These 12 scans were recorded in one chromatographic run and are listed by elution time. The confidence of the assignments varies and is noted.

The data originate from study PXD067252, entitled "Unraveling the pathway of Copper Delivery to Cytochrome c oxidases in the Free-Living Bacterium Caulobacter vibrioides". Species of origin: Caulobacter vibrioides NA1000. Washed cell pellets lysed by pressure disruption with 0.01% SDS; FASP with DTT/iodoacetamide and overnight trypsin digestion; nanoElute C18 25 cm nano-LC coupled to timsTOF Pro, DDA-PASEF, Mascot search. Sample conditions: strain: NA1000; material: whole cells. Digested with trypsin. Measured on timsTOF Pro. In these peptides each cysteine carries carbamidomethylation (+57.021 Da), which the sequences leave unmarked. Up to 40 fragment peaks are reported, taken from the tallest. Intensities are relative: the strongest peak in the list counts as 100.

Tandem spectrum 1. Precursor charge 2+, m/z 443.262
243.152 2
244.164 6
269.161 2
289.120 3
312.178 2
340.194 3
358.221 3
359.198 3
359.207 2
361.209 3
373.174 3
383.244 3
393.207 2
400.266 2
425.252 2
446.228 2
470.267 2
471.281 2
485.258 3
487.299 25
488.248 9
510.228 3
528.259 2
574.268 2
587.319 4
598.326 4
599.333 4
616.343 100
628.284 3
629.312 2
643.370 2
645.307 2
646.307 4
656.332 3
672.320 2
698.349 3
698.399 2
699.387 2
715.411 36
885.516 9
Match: GLVESRPK - 0.99
Modifications: none | Calculated monoisotopic mass: 884.5080 Da | Cleavages seen: 5 of 7 | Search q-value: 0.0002
Identified fragments:
243.152 2 "unknown"
244.164 6 "y2"
269.161 2 "unknown"
289.120 3 "unknown"
312.178 2 "unknown"
340.194 3 "unknown"
358.221 3 "unknown"
359.198 3 "unknown"
359.207 2 "unknown"
361.209 3 "unknown"
373.174 3 "unknown"
383.244 3 "y3-NH3"
393.207 2 "unknown"
400.266 2 "y3"
425.252 2 "unknown"
446.228 2 "unknown"
470.267 2 "y4-NH3"
471.281 2 "unknown"
485.258 3 "unknown"
487.299 25 "y4"
488.248 9 "unknown"
510.228 3 "unknown"
528.259 2 "unknown"
574.268 2 "unknown"
587.319 4 "unknown"
598.326 4 "y5-H2O"
599.333 4 "unknown"
616.343 100 "y5"
628.284 3 "unknown"
629.312 2 "unknown"
643.370 2 "unknown"
645.307 2 "unknown"
646.307 4 "unknown"
656.332 3 "unknown"
672.320 2 "unknown"
698.349 3 "unknown"
698.399 2 "unknown"
699.387 2 "unknown"
715.411 36 "y6"
885.516 9 "prec"

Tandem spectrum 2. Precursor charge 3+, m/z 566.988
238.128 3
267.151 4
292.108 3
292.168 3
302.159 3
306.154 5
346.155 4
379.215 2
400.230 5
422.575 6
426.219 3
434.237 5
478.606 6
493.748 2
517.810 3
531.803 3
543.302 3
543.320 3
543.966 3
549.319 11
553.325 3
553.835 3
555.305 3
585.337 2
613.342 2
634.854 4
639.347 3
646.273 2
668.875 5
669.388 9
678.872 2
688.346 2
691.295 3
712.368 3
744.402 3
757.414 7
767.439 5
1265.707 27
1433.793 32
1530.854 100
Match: APPPAPAGGAAIATRPQR - 0.90
Modifications: none | Calculated monoisotopic mass: 1697.9325 Da | Cleavages seen: 7 of 17 | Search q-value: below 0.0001
Identified fragments:
238.128 3 "unknown"
267.151 4 "unknown"
292.108 3 "unknown"
292.168 3 "PPP internal"
302.159 3 "unknown"
306.154 5 "unknown"
346.155 4 "unknown"
379.215 2 "unknown"
400.230 5 "y3"
422.575 6 "unknown"
426.219 3 "unknown"
434.237 5 "b5"
478.606 6 "y15^3"
493.748 2 "unknown"
517.810 3 "unknown"
531.803 3 "unknown"
543.302 3 "y17^3"
543.320 3 "unknown"
543.966 3 "unknown"
549.319 11 "y11^2"
553.325 3 "unknown"
553.835 3 "unknown"
555.305 3 "unknown"
585.337 2 "unknown"
613.342 2 "unknown"
634.854 4 "unknown"
639.347 3 "unknown"
646.273 2 "unknown"
668.875 5 "y14^2"
669.388 9 "unknown"
678.872 2 "unknown"
688.346 2 "unknown"
691.295 3 "unknown"
712.368 3 "unknown"
744.402 3 "unknown"
757.414 7 "y16-NH3^2"
767.439 5 "unknown"
1265.707 27 "y13"
1433.793 32 "y15"
1530.854 100 "y16"

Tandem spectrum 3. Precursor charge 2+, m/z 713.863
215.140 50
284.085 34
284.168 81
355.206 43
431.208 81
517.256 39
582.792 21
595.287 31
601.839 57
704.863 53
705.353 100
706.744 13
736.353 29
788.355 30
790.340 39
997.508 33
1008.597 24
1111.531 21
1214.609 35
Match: TLTDGGEDLVAAHK - 0.90
Modifications: none | Calculated monoisotopic mass: 1425.7100 Da | Cleavages seen: 5 of 13 | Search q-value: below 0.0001
Identified fragments:
215.140 50 "b2"
284.085 34 "unknown"
284.168 81 "y2"
355.206 43 "y3"
431.208 81 "b4"
517.256 39 "unknown"
582.792 21 "unknown"
595.287 31 "unknown"
601.839 57 "unknown"
704.863 53 "prec-H2O^2"
705.353 100 "prec-NH3^2"
706.744 13 "unknown"
736.353 29 "unknown"
788.355 30 "unknown"
790.340 39 "unknown"
997.508 33 "unknown"
1008.597 24 "unknown"
1111.531 21 "y11"
1214.609 35 "unknown"

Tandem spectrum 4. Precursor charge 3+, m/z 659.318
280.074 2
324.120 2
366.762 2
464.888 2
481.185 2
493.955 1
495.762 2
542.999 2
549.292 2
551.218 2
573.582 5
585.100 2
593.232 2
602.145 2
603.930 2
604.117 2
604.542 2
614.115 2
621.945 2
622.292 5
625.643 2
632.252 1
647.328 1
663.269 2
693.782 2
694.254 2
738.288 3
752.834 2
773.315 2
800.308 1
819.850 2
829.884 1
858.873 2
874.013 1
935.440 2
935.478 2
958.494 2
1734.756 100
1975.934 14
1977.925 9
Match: LKPDYSEAHCNLGCALK - 0.60
Identified fragments:
280.074 2 "unknown"
324.120 2 "unknown"
366.762 2 "unknown"
464.888 2 "unknown"
481.185 2 "unknown"
493.955 1 "unknown"
495.762 2 "unknown"
542.999 2 "unknown"
549.292 2 "unknown"
551.218 2 "unknown"
573.582 5 "unknown"
585.100 2 "unknown"
593.232 2 "unknown"
602.145 2 "unknown"
603.930 2 "unknown"
604.117 2 "unknown"
604.542 2 "unknown"
614.115 2 "unknown"
621.945 2 "unknown"
622.292 5 "unknown"
625.643 2 "unknown"
632.252 1 "unknown"
647.328 1 "unknown"
663.269 2 "unknown"
693.782 2 "unknown"
694.254 2 "unknown"
738.288 3 "unknown"
752.834 2 "y13-H2O^2"
773.315 2 "unknown"
800.308 1 "unknown"
819.850 2 "unknown"
829.884 1 "unknown"
858.873 2 "b15^2"
874.013 1 "unknown"
935.440 2 "y8"
935.478 2 "unknown"
958.494 2 "unknown"
1734.756 100 "y15"
1975.934 14 "prec"
1977.925 9 "unknown"

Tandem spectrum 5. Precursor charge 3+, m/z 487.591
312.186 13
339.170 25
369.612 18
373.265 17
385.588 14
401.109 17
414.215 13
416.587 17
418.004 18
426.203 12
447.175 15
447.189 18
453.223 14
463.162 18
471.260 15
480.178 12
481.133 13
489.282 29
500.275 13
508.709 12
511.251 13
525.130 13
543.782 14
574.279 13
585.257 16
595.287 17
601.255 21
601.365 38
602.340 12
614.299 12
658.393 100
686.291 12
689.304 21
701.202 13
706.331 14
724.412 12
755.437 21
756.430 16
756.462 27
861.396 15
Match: MKPYADPGLDVVR - 0.90
Modifications: none | Calculated monoisotopic mass: 1459.7493 Da | Cleavages seen: 5 of 12 | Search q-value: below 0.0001
Identified fragments:
312.186 13 "unknown"
339.170 25 "unknown"
369.612 18 "unknown"
373.265 17 "y3"
385.588 14 "unknown"
401.109 17 "unknown"
414.215 13 "unknown"
416.587 17 "unknown"
418.004 18 "unknown"
426.203 12 "unknown"
447.175 15 "unknown"
447.189 18 "PYAD internal"
453.223 14 "unknown"
463.162 18 "unknown"
471.260 15 "y9^2"
480.178 12 "unknown"
481.133 13 "unknown"
489.282 29 "unknown"
500.275 13 "unknown"
508.709 12 "unknown"
511.251 13 "unknown"
525.130 13 "unknown"
543.782 14 "y10-H2O^2"
574.279 13 "b5-NH3"
585.257 16 "unknown"
595.287 17 "unknown"
601.255 21 "unknown"
601.365 38 "y5"
602.340 12 "unknown"
614.299 12 "unknown"
658.393 100 "y6"
686.291 12 "unknown"
689.304 21 "b6-NH3"
701.202 13 "unknown"
706.331 14 "b6"
724.412 12 "unknown"
755.437 21 "y7"
756.430 16 "unknown"
756.462 27 "unknown"
861.396 15 "unknown"

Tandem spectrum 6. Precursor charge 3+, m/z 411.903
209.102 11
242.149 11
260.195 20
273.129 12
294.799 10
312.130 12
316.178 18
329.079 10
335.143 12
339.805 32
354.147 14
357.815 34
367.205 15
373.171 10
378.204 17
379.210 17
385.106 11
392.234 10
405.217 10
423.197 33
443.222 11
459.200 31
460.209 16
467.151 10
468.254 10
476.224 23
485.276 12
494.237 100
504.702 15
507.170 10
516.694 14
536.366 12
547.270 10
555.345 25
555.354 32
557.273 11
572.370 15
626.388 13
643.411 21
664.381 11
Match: AHGLDPAQLALK - 0.99
Modifications: none | Calculated monoisotopic mass: 1232.6877 Da | Cleavages seen: 6 of 11 | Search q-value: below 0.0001
Identified fragments:
209.102 11 "b2"
242.149 11 "unknown"
260.195 20 "y2"
273.129 12 "unknown"
294.799 10 "unknown"
312.130 12 "unknown"
316.178 18 "unknown"
329.079 10 "unknown"
335.143 12 "unknown"
339.805 32 "unknown"
354.147 14 "unknown"
357.815 34 "unknown"
367.205 15 "unknown"
373.171 10 "unknown"
378.204 17 "unknown"
379.210 17 "b4"
385.106 11 "unknown"
392.234 10 "unknown"
405.217 10 "unknown"
423.197 33 "HGLD internal"
443.222 11 "b9-H2O^2"
459.200 31 "unknown"
460.209 16 "unknown"
467.151 10 "unknown"
468.254 10 "unknown"
476.224 23 "b5-H2O"
485.276 12 "unknown"
494.237 100 "b5"
504.702 15 "unknown"
507.170 10 "unknown"
516.694 14 "unknown"
536.366 12 "unknown"
547.270 10 "unknown"
555.345 25 "unknown"
555.354 32 "y5-NH3"
557.273 11 "unknown"
572.370 15 "y5"
626.388 13 "y6-NH3"
643.411 21 "y6"
664.381 11 "unknown"

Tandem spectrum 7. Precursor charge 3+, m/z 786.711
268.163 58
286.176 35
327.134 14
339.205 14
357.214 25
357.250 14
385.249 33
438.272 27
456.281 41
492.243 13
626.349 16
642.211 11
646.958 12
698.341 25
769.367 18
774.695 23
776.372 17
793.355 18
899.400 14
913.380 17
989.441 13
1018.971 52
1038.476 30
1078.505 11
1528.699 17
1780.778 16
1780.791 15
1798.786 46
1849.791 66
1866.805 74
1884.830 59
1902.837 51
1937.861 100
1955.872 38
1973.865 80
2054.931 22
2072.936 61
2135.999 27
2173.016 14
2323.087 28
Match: VSVVASTEGGMDIEDVAHSTPEK - 0.90
Modifications: none | Calculated monoisotopic mass: 2357.1057 Da | Cleavages seen: 8 of 22 | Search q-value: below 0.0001
Identified fragments:
268.163 58 "b3-H2O"
286.176 35 "b3"
327.134 14 "unknown"
339.205 14 "unknown"
357.214 25 "SVVA internal"
357.250 14 "a4"
385.249 33 "b4"
438.272 27 "b5-H2O"
456.281 41 "b5"
492.243 13 "y9^2"
626.349 16 "b7-H2O"
642.211 11 "unknown"
646.958 12 "unknown"
698.341 25 "y6"
769.367 18 "unknown"
774.695 23 "unknown"
776.372 17 "unknown"
793.355 18 "y15^2"
899.400 14 "y17-H2O^2"
913.380 17 "unknown"
989.441 13 "unknown"
1018.971 52 "unknown"
1038.476 30 "unknown"
1078.505 11 "unknown"
1528.699 17 "y14"
1780.778 16 "unknown"
1780.791 15 "unknown"
1798.786 46 "y17-NH3"
1849.791 66 "unknown"
1866.805 74 "unknown"
1884.830 59 "b19"
1902.837 51 "y18"
1937.861 100 "unknown"
1955.872 38 "y19-H2O"
1973.865 80 "y19"
2054.931 22 "y20-H2O"
2072.936 61 "y20"
2135.999 27 "unknown"
2173.016 14 "unknown"
2323.087 28 "unknown"

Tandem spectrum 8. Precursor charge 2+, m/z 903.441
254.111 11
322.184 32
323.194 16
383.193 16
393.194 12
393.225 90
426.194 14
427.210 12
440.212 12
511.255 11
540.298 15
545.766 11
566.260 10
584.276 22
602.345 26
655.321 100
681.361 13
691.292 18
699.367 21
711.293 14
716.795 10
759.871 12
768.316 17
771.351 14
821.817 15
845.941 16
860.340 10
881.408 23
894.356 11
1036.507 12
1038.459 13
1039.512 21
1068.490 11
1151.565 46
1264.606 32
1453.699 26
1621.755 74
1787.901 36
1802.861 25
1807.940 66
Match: ALHAFDPEDAHGWAIR - 0.90
Modifications: none | Calculated monoisotopic mass: 1804.8645 Da | Cleavages seen: 7 of 15 | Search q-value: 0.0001
Identified fragments:
254.111 11 "unknown"
322.184 32 "b3"
323.194 16 "unknown"
383.193 16 "unknown"
393.194 12 "unknown"
393.225 90 "b4"
426.194 14 "unknown"
427.210 12 "unknown"
440.212 12 "unknown"
511.255 11 "unknown"
540.298 15 "b5"
545.766 11 "unknown"
566.260 10 "unknown"
584.276 22 "unknown"
602.345 26 "y5"
655.321 100 "b6"
681.361 13 "unknown"
691.292 18 "unknown"
699.367 21 "unknown"
711.293 14 "unknown"
716.795 10 "unknown"
759.871 12 "unknown"
768.316 17 "unknown"
771.351 14 "unknown"
821.817 15 "unknown"
845.941 16 "unknown"
860.340 10 "unknown"
881.408 23 "b8"
894.356 11 "unknown"
1036.507 12 "y9-H2O"
1038.459 13 "unknown"
1039.512 21 "unknown"
1068.490 11 "unknown"
1151.565 46 "y10"
1264.606 32 "unknown"
1453.699 26 "unknown"
1621.755 74 "y14"
1787.901 36 "unknown"
1802.861 25 "unknown"
1807.940 66 "unknown"

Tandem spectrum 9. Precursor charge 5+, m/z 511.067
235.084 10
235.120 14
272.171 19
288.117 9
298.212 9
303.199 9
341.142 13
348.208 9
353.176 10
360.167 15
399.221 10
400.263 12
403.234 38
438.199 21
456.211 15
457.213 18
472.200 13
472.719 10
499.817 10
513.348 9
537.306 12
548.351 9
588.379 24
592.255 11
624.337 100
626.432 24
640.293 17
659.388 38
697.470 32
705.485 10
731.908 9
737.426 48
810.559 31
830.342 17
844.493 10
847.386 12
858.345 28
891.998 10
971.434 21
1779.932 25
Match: ATDPSPAMPGEGEHHNLLALIKPR - 0.90
Modifications: none | Calculated monoisotopic mass: 2550.3013 Da | Cleavages seen: 9 of 23 | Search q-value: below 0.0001
Identified fragments:
235.084 10 "unknown"
235.120 14 "unknown"
272.171 19 "y2"
288.117 9 "b3"
298.212 9 "LLA internal"
303.199 9 "unknown"
341.142 13 "PGEG internal"
348.208 9 "unknown"
353.176 10 "unknown"
360.167 15 "unknown"
399.221 10 "unknown"
400.263 12 "y3"
403.234 38 "unknown"
438.199 21 "unknown"
456.211 15 "unknown"
457.213 18 "unknown"
472.200 13 "b5"
472.719 10 "unknown"
499.817 10 "unknown"
513.348 9 "y4"
537.306 12 "unknown"
548.351 9 "unknown"
588.379 24 "unknown"
592.255 11 "unknown"
624.337 100 "unknown"
626.432 24 "y5"
640.293 17 "b7"
659.388 38 "unknown"
697.470 32 "y6"
705.485 10 "unknown"
731.908 9 "unknown"
737.426 48 "unknown"
810.559 31 "y7"
830.342 17 "unknown"
844.493 10 "unknown"
847.386 12 "unknown"
858.345 28 "unknown"
891.998 10 "unknown"
971.434 21 "unknown"
1779.932 25 "unknown"

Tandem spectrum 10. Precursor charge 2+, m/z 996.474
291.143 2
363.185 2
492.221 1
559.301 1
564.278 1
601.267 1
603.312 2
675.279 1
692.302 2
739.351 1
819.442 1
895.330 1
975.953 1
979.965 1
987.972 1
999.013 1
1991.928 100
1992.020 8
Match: TYFSIGGGFVRDEAEMGR - 0.60
Identified fragments:
291.143 2 "unknown"
363.185 2 "y3"
492.221 1 "y4"
559.301 1 "unknown"
564.278 1 "unknown"
601.267 1 "unknown"
603.312 2 "unknown"
675.279 1 "y6-NH3"
692.302 2 "y6"
739.351 1 "unknown"
819.442 1 "unknown"
895.330 1 "unknown"
975.953 1 "unknown"
979.965 1 "unknown"
987.972 1 "prec-NH3^2"
999.013 1 "unknown"
1991.928 100 "prec"
1992.020 8 "unknown"

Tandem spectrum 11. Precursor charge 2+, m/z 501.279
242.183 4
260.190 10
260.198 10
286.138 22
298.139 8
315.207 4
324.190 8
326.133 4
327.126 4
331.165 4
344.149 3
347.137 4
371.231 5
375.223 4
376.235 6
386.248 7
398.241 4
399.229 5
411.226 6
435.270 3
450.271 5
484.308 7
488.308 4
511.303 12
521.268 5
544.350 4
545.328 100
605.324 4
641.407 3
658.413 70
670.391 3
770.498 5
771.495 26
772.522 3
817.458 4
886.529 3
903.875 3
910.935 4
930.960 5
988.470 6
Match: IDDAVIVEK - 0.85
Modifications: none | Calculated monoisotopic mass: 1000.5441 Da | Cleavages seen: 3 of 8 | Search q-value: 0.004
Identified fragments:
242.183 4 "unknown"
260.190 10 "unknown"
260.198 10 "unknown"
286.138 22 "DAV internal"
298.139 8 "unknown"
315.207 4 "unknown"
324.190 8 "unknown"
326.133 4 "b3-H2O"
327.126 4 "unknown"
331.165 4 "unknown"
344.149 3 "b3"
347.137 4 "unknown"
371.231 5 "unknown"
375.223 4 "y3"
376.235 6 "unknown"
386.248 7 "unknown"
398.241 4 "unknown"
399.229 5 "unknown"
411.226 6 "unknown"
435.270 3 "unknown"
450.271 5 "unknown"
484.308 7 "unknown"
488.308 4 "y4"
511.303 12 "unknown"
521.268 5 "unknown"
544.350 4 "unknown"
545.328 100 "unknown"
605.324 4 "unknown"
641.407 3 "unknown"
658.413 70 "y6"
670.391 3 "unknown"
770.498 5 "unknown"
771.495 26 "unknown"
772.522 3 "unknown"
817.458 4 "unknown"
886.529 3 "unknown"
903.875 3 "unknown"
910.935 4 "unknown"
930.960 5 "unknown"
988.470 6 "unknown"

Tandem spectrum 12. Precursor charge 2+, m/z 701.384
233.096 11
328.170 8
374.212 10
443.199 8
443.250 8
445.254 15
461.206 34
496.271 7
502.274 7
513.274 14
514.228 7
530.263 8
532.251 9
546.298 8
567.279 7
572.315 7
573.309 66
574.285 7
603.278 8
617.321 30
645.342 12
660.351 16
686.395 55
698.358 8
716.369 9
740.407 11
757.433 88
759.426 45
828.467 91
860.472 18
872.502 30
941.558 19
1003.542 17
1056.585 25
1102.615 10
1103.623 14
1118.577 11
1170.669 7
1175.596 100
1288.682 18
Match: MTLDLAAIQAAAGR - 0.99
Modifications: none | Calculated monoisotopic mass: 1400.7446 Da | Cleavages seen: 9 of 13 | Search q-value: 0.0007
Identified fragments:
233.096 11 "b2"
328.170 8 "b3-H2O"
374.212 10 "y4"
443.199 8 "b4-H2O"
443.250 8 "TLDL internal"
445.254 15 "y5"
461.206 34 "b4"
496.271 7 "unknown"
502.274 7 "unknown"
513.274 14 "unknown"
514.228 7 "unknown"
530.263 8 "unknown"
532.251 9 "unknown"
546.298 8 "a5"
567.279 7 "unknown"
572.315 7 "unknown"
573.309 66 "y6"
574.285 7 "b5"
603.278 8 "unknown"
617.321 30 "unknown"
645.342 12 "unknown"
660.351 16 "unknown"
686.395 55 "y7"
698.358 8 "b7-H2O"
716.369 9 "b7"
740.407 11 "y8-NH3"
757.433 88 "y8"
759.426 45 "unknown"
828.467 91 "y9"
860.472 18 "unknown"
872.502 30 "unknown"
941.558 19 "y10"
1003.542 17 "unknown"
1056.585 25 "y11"
1102.615 10 "unknown"
1103.623 14 "unknown"
1118.577 11 "unknown"
1170.669 7 "unknown"
1175.596 100 "unknown"
1288.682 18 "unknown"
Probably co-isolated: ILGDMLVEGVVEK (2+), giving 530.263 [b5] | 759.426 [y7] | 1118.577 [y10] | 1175.596 [y11] | 1288.682 [y12]